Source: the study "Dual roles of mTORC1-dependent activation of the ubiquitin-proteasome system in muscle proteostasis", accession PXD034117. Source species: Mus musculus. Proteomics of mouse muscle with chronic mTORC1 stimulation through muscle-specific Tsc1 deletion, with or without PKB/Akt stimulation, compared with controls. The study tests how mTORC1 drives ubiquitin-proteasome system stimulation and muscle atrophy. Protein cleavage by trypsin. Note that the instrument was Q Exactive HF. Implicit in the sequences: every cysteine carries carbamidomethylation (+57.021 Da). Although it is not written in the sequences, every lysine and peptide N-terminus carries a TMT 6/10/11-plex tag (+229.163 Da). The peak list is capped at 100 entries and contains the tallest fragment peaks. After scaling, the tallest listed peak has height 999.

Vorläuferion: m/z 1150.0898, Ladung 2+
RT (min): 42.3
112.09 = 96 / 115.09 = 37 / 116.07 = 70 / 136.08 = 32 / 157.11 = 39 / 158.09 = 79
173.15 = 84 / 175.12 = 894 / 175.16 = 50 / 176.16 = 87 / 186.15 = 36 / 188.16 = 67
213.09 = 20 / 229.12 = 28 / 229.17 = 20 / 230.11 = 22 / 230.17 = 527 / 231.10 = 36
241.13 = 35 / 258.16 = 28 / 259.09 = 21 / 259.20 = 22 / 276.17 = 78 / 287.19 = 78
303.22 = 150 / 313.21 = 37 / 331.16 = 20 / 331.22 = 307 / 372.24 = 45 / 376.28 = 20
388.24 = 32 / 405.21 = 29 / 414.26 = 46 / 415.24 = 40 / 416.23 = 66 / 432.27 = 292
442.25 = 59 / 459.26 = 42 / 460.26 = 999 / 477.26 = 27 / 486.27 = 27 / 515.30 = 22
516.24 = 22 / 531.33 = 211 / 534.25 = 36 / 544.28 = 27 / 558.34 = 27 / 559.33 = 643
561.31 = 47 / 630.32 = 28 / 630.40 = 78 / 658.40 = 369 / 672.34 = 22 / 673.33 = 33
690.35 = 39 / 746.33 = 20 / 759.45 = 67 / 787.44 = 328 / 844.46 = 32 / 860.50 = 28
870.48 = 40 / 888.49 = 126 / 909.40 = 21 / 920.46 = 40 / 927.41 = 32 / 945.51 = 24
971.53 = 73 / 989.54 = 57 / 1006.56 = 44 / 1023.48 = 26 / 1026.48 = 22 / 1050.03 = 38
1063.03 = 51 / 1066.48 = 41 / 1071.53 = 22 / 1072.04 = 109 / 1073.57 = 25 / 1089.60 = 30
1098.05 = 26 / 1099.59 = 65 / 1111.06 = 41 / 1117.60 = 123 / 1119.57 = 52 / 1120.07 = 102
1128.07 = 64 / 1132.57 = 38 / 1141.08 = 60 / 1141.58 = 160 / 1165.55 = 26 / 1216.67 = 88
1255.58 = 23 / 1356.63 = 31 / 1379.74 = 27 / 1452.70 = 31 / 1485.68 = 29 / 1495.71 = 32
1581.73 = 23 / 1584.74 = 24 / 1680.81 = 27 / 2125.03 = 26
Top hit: TEVVETTQVYTEEETRR
Match confidence: fairly confident
Other possibilities: nothing close
PTMs: only the fixed ones
Formula: C94[13C]4H160N25[15N]O37
Precursor mass error: +4.7 ppm
Explained intensity: 76%
Bond coverage: 14 of 16
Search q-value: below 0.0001
What each peak is:
112.09 imm(R-NH3)
136.08 imm(Y)
157.11 y1-H2O
158.09 y1-NH3
175.12 y1
213.09 int ET-H2O
229.12 int EV
230.11 int TQ
230.17 cleaved tag
231.10 int ET
258.16 int TR
259.09 int EE
303.22 a1
313.21 y2-H2O
331.16 int TTQ
331.22 b1
414.26 y3-H2O
415.24 y3-NH3
432.27 y3
442.25 b2-H2O
460.26 b2
516.24 int EETR
531.33 a3
544.28 y4-NH3
559.33 b3
561.31 y4
630.40 a4
658.40 b4
672.34 y5-H2O
673.33 y5-NH3
690.35 y5
759.45 a5
787.44 b5
860.50 a6
870.48 b6-H2O
888.49 b6
971.53 b7-H2O
989.54 b7
1063.03 b16^2+
1066.48 y8-NH3
1089.60 a8
1099.59 b8-H2O
1117.60 b8
1141.08 precursor-H2O^2+
1141.58 precursor-NH3^2+
1165.55 y9-NH3
1216.67 b9
1379.74 b10
1495.71 y12-NH3